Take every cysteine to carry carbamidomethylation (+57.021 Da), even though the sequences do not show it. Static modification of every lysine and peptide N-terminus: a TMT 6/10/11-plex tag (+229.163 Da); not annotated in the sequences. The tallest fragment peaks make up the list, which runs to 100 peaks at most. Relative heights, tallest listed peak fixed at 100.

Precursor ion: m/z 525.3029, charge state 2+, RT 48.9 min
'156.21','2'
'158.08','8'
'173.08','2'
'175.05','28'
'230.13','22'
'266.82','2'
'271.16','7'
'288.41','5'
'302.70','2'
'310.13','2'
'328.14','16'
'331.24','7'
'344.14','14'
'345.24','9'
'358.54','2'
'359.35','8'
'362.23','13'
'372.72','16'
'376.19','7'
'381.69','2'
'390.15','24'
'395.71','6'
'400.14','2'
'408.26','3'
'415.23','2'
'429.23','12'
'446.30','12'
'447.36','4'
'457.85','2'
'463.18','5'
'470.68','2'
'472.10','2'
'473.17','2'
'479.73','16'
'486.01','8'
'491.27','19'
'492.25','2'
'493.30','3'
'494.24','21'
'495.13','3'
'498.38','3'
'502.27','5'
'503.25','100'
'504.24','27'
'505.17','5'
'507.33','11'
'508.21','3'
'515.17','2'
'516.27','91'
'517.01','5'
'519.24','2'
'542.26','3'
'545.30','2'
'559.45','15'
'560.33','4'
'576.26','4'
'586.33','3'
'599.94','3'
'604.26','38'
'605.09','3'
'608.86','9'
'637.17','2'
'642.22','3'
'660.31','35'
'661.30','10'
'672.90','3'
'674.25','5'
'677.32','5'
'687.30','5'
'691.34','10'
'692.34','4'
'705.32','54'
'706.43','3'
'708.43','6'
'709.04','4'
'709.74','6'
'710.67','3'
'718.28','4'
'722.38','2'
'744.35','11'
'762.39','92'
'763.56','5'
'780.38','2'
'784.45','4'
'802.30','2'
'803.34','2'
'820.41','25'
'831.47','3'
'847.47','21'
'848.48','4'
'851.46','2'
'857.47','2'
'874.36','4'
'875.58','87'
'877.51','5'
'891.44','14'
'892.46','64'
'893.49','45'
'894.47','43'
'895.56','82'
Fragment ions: {"158.08": "y1-NH3+", "175.05": "y1+", "328.14": "y3-NH3+", "362.23": "a1+", "390.15": "b1+", "429.23": "y4-NH3+", "446.30": "y4+", "447.36": "y4+ 13C", "463.18": "a2+", "491.27": "b2+", "492.25": "b2+ 13C", "516.27": "precursor-H2O++", "542.26": "y5-NH3+", "559.45": "y5+", "560.33": "y5+ 13C", "576.26": "a3+", "586.33": "b3-H2O+", "604.26": "b3+", "605.09": "b3+ 13C", "660.31": "y6+", "661.30": "y6+ 13C", "677.32": "a4+", "687.30": "b4-H2O+", "705.32": "b4+", "706.43": "b4+ 13C", "744.35": "b5-H2O+", "762.39": "b5+", "763.56": "b5+ 13C", "847.47": "a6+", "857.47": "b6-H2O+", "875.58": "b6+"}
Suggested sequence: CTLTGLR
Certainty: confident
Elemental formula: C41[13C]4H81N12[15N]O13S | Monoisotopic mass: 1048.5902 Da | Error: +1.0 ppm | Matched intensity: 47% | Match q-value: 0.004 | Observed mass: 1048.591 Da | Order not fixed by the main ion series: none

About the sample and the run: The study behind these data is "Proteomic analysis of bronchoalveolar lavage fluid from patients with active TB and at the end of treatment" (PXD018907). Sample: Homo sapiens. Recorded for this sample: material: bronchoalveolar lavage fluid supernatant; mixed groups: active TB pretreatment and end of treatment in one TMT set; extract: albumin and IgG depleted, C18 StageTip fractionated peptides; fraction: fraction 4. Peptides were generated by digestion with trypsin. Spectra from Orbitrap Fusion Lumos, fragmentation method CID. Fragment m/z values are accurate only to about 0.5.